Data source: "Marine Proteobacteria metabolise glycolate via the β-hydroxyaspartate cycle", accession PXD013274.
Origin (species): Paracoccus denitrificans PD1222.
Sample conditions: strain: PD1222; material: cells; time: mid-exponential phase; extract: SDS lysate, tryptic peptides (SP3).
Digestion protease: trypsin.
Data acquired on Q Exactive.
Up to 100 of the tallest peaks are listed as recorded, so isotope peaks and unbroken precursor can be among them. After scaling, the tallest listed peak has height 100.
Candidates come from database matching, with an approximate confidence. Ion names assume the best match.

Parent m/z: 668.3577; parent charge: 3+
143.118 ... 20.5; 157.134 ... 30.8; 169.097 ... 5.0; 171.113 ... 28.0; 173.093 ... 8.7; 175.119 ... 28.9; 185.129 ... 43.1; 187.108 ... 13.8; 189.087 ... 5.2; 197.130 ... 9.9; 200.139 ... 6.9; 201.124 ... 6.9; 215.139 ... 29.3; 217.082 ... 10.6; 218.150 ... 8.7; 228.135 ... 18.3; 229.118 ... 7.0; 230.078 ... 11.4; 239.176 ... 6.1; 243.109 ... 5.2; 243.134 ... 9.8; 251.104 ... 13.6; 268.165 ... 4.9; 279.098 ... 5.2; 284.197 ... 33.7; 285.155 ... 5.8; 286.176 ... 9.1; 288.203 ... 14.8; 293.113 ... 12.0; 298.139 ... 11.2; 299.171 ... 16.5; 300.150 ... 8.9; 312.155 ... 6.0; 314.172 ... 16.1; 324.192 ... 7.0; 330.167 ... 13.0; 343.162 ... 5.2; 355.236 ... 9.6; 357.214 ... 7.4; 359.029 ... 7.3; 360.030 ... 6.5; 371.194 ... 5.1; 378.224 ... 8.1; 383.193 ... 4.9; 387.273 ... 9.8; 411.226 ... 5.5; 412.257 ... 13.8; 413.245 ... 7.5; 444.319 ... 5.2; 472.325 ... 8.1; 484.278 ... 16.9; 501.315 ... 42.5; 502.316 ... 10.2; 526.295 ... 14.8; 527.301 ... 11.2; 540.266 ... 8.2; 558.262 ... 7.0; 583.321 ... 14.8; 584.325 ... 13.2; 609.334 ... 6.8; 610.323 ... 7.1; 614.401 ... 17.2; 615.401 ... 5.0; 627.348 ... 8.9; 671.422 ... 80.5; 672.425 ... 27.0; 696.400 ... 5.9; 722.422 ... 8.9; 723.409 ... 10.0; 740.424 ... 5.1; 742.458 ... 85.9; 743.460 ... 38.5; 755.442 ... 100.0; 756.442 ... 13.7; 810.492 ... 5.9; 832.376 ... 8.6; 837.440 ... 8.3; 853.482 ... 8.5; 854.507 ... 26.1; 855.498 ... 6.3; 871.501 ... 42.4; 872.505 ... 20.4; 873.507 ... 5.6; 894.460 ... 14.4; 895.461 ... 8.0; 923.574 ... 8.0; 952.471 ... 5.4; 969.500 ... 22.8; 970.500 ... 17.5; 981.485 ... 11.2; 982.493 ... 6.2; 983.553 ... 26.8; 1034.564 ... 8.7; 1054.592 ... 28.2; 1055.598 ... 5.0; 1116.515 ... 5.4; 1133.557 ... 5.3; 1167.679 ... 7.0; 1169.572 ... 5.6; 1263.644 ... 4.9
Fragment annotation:
y1	175.119
y2	288.203
y3	387.273
y4	501.315
y5	614.401
y6	671.422
y7	742.458
y8	871.501
y9	1034.564
y11	1263.644
b2	185.129
b3	284.197
b4	412.257
b5	526.295
b6	627.348
b7	740.424
b9	969.500
b6-18	609.334
b6-17	610.323
b7-18	722.422
b7-17	723.409
b9-17	952.471
a2	157.134
int AV-28	143.118
int AV	171.113
int TL-18	197.130
int VQ-28	200.139
int TL	215.139
int VQ	228.135
int ND	230.078
int QN	243.109
int DY-28	251.104
int DY	279.098
int GIN	285.155
int YE	293.113
int AVQ	299.171
int LND	343.162
int EAGI	371.194
y4 isotope	502.316
y5 isotope	615.401
y6 isotope	672.425
y7 isotope	743.460
y8 isotope	872.505
y8 2nd isotope	873.507
b9 isotope	970.500
Match: LAVQNTLNDYEAGINVLR
Reliability: 0.99
Runners-up: none
Modified residues: none | Formula: C87H143N25O29 | Monoisotopic mass: 2002.0484 Da | Mass error: +1.5 ppm | Intensity explained: 58% | Observed mass: 2002.051 Da | Order not shown by the fragments: L1-A2, N8-D9